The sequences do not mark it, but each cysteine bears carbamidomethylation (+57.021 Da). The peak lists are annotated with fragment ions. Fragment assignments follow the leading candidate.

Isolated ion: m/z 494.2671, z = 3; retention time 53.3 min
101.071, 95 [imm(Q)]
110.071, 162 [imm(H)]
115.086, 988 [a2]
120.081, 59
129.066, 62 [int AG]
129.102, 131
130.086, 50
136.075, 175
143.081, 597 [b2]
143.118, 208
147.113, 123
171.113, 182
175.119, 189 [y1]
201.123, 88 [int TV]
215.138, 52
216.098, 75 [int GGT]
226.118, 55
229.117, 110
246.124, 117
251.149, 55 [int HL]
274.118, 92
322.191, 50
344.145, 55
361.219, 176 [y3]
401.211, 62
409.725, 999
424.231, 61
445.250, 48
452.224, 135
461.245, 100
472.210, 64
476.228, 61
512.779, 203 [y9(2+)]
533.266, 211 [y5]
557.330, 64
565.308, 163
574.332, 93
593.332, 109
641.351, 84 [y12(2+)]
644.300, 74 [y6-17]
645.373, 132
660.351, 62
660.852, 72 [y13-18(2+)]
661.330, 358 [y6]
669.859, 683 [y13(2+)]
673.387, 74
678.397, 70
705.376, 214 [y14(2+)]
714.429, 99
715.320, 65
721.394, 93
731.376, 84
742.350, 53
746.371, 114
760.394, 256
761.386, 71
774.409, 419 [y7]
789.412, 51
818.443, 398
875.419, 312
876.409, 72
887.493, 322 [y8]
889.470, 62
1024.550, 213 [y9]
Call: AAGGTVHLIQGDVSR 0.99
PTMs: none; Elemental formula: C62H105N21O21; Calculated mass: 1479.7794 Da; Neutral mass: 1479.779 Da

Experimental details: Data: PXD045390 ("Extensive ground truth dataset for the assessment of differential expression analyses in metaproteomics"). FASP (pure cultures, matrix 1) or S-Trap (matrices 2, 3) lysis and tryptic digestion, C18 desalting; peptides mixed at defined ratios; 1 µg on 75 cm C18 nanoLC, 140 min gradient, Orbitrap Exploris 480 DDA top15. Proteins were digested with trypsin. Measured on Orbitrap Exploris 480 (HCD).